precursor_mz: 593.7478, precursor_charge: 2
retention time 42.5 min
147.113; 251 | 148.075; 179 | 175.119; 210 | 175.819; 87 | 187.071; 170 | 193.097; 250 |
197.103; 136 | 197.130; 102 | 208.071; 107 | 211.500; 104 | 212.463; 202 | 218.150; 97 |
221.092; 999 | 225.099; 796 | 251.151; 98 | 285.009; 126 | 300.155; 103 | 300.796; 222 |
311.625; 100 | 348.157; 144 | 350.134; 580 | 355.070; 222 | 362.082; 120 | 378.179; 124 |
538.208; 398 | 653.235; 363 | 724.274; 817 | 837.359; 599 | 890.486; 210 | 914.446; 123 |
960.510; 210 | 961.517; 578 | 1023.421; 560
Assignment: YGELADC(cam)C(cam)AK
Confidence in the match: firm, 99%
Monoisotopic mass: 1185.4794 Da | Precursor mass error: +1.3 ppm | Intensity explained: 57% | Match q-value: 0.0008 | Taxon: Rattus norvegicus | Observed mass: 1185.481 Da
Fragment matches:
147.113; 251 (y1) | 148.075; 179 (?) | 175.119; 210 (?) | 175.819; 87 (?) | 187.071; 170 (GE internal) | 193.097; 250 (a2) |
197.103; 136 (?) | 197.130; 102 (?) | 208.071; 107 (?) | 211.500; 104 (?) | 212.463; 202 (?) | 218.150; 97 (y2) |
221.092; 999 (b2) | 225.099; 796 (?) | 251.151; 98 (?) | 285.009; 126 (?) | 300.155; 103 (GEL internal) | 300.796; 222 (?) |
311.625; 100 (?) | 348.157; 144 (?) | 350.134; 580 (b3) | 355.070; 222 (?) | 362.082; 120 (?) | 378.179; 124 (y3) |
538.208; 398 (y4) | 653.235; 363 (y5) | 724.274; 817 (y6) | 837.359; 599 (y7) | 890.486; 210 (?) | 914.446; 123 (?) |
960.510; 210 (?) | 961.517; 578 (?) | 1023.421; 560 (y9)

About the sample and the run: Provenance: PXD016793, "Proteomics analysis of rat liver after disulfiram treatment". This sample is of Rattus norvegicus origin. The sample: strain: Sprague-Dawley; material: liver; treatment: disulfiram; dose: 100 mg/kg body weight; medium: standard diet; time: 12 weeks. Proteins were digested with trypsin. Fragmentation: HCD; instrument: Q Exactive.